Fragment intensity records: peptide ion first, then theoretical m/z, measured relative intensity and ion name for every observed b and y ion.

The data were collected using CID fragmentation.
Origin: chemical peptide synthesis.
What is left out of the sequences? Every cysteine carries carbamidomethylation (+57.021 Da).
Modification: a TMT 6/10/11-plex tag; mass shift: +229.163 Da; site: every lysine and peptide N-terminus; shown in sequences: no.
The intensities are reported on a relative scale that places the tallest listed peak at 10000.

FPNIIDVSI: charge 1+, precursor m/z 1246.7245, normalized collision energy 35
    929.529  10000 = b6
    1028.598  5098 = b7
    1115.630  2100 = b8
    814.502  1899 = b5
    701.418  1700 = b4
    588.334  700 = b3
    870.493  700 = y8
    377.239  500 = b1

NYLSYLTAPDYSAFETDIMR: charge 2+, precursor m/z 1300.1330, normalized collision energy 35
    1444.641  10000 = y12
    983.540  5698 = b6
    1232.562  5498 = y10
    1616.726  3899 = y14
    1084.588  3701 = b7
    1515.678  3601 = y13
    870.456  3301 = b5
    1729.810  3301 = y15
    707.393  2600 = b4
    620.361  2500 = b3
    1155.625  2300 = b8
    1617.800  2200 = b12
    1367.704  2100 = b10
    507.276  2000 = b2
    1979.906  1600 = y17
    1252.677  1300 = b9
    982.466  1100 = y8
    635.318  1000 = y5
    1069.498  900 = y9
    419.243  800 = y3
    1892.874  800 = y16
    1347.589  600 = y11
    1964.948  400 = b15
    911.429  300 = y7
    990.456  300 = y17^2
    764.361  200 = y6
    865.409  200 = y15^2
    1835.905  200 = b14
    534.270  100 = y4
    946.940  100 = y16^2

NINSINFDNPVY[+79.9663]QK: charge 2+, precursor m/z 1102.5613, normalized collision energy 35
    1147.594  10000 = b8
    1057.528  7900 = y6
    943.485  4600 = y5
    376.276  3701 = y1
    1261.637  3401 = b9
    1433.666  2200 = y9
    771.456  2100 = b5
    885.499  1801 = b6
    1032.568  1600 = b7
    658.372  1500 = b4
    747.364  1400 = y3
    571.340  1200 = b3
    1172.555  1200 = y7
    1319.623  1200 = y8
    1457.759  1100 = b11
    457.297  800 = b2
    504.334  800 = y2
    1633.782  700 = y11
    1747.825  700 = y12
    344.213  600 = b1
    1828.847  600 = b13
    846.432  500 = y4
    1546.750  500 = y10
    1700.788  500 = b12
    874.416  200 = y12^2
    1358.690  200 = b10
    1860.909  200 = y13
    930.958  100 = y13^2

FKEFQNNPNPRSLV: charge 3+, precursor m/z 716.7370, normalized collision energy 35
    683.880  10000 = b7^2
    782.452  3201 = y7
    789.427  2900 = b9^2
    569.802  1801 = y10^2
    685.399  1500 = y6
    626.858  1400 = b6^2
    432.273  1300 = b3^2
    571.356  1300 = y5
    1010.608  900 = b4
    505.807  800 = b4^2
    886.486  700 = y13^2
    896.495  700 = y8
    959.520  500 = b12^2
    732.406  400 = b8^2
    1138.666  400 = b5
    1285.665  300 = y11
    367.752  200 = b2^2
    377.239  200 = b1
    837.954  200 = b10^2
    863.539  200 = b3
    391.730  100 = y7^2
    1016.062  100 = b13^2
    1252.709  100 = b6
    1366.752  100 = b7

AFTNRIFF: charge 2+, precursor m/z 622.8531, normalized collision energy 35
    549.323  10000 = b3
    540.314  4199 = b7^2
    410.237  3501 = b5^2
    944.499  1400 = y7
    466.779  1200 = b6^2
    301.207  800 = b1
    448.276  800 = b2
    313.155  700 = y2
    797.430  700 = y6
    663.366  400 = b4
    696.383  200 = y5
    582.340  100 = y4
    819.467  100 = b5
    932.552  100 = b6

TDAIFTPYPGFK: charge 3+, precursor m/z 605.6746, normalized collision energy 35
    469.271  10000 = y6^2
    339.213  8799 = y4^2
    677.418  8799 = y4
    878.482  6299 = b6
    1138.598  2800 = b8
    580.366  2100 = y3
    519.795  1899 = y7^2
    777.434  1801 = b5
    937.534  1600 = y6
    376.276  1500 = y1
    523.344  1500 = y2
    630.366  1300 = b4
    840.482  900 = y5
    593.329  700 = y8^2
    262.176  100 = y2^2
    517.282  100 = b3
    975.535  100 = b7

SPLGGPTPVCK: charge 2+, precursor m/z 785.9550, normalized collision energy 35
    732.428  10000 = y4
    627.858  9502 = y10^2
    1254.708  8799 = y10
    1044.571  5601 = y8
    536.306  4700 = y2
    930.528  4700 = y6
    317.202  4600 = b1
    839.482  3899 = b7
    641.382  3701 = b5
    987.549  3701 = y7
    584.361  3401 = b4
    527.339  2900 = b3
    1035.604  2100 = b9
    376.276  2000 = y1
    522.789  1200 = y8^2
    1195.634  1000 = b10
    1157.655  700 = y9
    833.475  600 = y5
    635.375  500 = y3
    465.768  300 = y6^2
    579.331  300 = y9^2
    738.435  300 = b6
    414.255  200 = b2
    494.278  200 = y7^2

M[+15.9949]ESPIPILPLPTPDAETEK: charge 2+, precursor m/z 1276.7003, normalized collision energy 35
    1426.763  10000 = y11
    803.417  7427 = b5
    1749.984  7144 = y14
    1216.626  6572 = y9
    1126.638  5430 = b8
    1539.847  4285 = y12
    806.446  3999 = y5
    1013.554  3713 = b7
    1018.525  3142 = y7
    1336.775  2000 = b10
    593.280  1428 = b3
    606.366  1428 = y3
    1223.691  1428 = b9
    376.276  1143 = y1
    505.318  1143 = y2
    506.248  857 = b2
    921.473  857 = y6
    608.817  571 = y9^2
    875.495  571 = y14^2
    1024.080  571 = y17^2
    1329.710  571 = y10
    1746.955  571 = b14
    690.333  286 = b4
    713.885  286 = y11^2
    735.409  286 = y4
    980.564  286 = y16^2
    1119.573  286 = y8
    1534.875  286 = b12

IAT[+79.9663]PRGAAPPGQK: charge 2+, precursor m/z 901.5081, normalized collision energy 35
    1207.711  10000 = y10
    755.461  3701 = y5
    604.359  2100 = y10^2
    1047.555  2000 = b8
    826.498  900 = y6
    954.557  900 = y8
    713.874  800 = b12^2
    376.276  600 = y1
    848.459  600 = b5
    976.518  600 = b7
    343.254  500 = b1
    595.305  400 = b3
    730.385  400 = y12^2
    414.291  300 = b2
    658.409  300 = y4
    453.244  200 = b6^2
    561.356  200 = y3
    1426.740  200 = b12
    555.833  100 = y9^2
    1459.762  100 = y12